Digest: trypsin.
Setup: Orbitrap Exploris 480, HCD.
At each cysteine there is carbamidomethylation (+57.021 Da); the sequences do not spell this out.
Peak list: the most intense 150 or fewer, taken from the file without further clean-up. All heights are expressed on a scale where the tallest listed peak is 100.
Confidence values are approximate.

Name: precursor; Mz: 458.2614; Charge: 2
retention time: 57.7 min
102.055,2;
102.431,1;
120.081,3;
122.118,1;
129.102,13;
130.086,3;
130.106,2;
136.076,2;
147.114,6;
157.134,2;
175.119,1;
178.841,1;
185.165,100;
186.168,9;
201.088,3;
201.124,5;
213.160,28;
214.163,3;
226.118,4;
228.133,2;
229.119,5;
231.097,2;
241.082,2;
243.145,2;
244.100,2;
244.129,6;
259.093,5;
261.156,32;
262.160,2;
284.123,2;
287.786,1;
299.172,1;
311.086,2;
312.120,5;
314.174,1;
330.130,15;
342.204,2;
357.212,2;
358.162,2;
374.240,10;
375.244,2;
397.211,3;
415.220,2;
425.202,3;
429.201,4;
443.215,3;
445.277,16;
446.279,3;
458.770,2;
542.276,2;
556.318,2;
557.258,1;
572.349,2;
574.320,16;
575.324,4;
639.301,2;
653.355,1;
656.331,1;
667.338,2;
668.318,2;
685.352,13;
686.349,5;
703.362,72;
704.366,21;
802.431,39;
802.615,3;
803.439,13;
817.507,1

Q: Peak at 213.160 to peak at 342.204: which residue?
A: Gap 129.044: glutamate (E), residue mass 129.043.

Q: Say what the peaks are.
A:
102.06 → immonium E
129.10 → y1-H2O
130.09 → y1-NH3
130.11 → y1-H2O isotope
147.11 → y1
185.17 → a2
186.17 → a2 isotope
201.09 → internal EA
201.12 → internal VE-CO
213.16 → b2
214.16 → b2 isotope
228.13 → internal LN
229.12 → internal VE
231.10 → internal EE-CO
241.08 → internal EE-H2O
243.15 → y2-H2O
244.13 → y2-NH3
259.09 → internal EE
261.16 → y2
262.16 → y2 isotope
299.17 → internal ALN
312.12 → internal EEA-H2O
314.17 → internal EAL
330.13 → internal EEA
342.20 → b3
357.21 → y3-NH3
358.16 → internal VEE
374.24 → y3
375.24 → y3 isotope
429.20 → internal VEEA
443.22 → internal EEAL
445.28 → y4
446.28 → y4 isotope
574.32 → y5
575.32 → y5 isotope
685.35 → y6-H2O
686.35 → y6-H2O isotope
703.36 → y6
704.37 → y6 isotope
802.43 → y7
803.44 → y7 isotope

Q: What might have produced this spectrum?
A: IVEEALNK
P(correct): 99%

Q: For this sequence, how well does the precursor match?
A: Referenced to the computed m/z of 458.2609, the error is +1.0 ppm.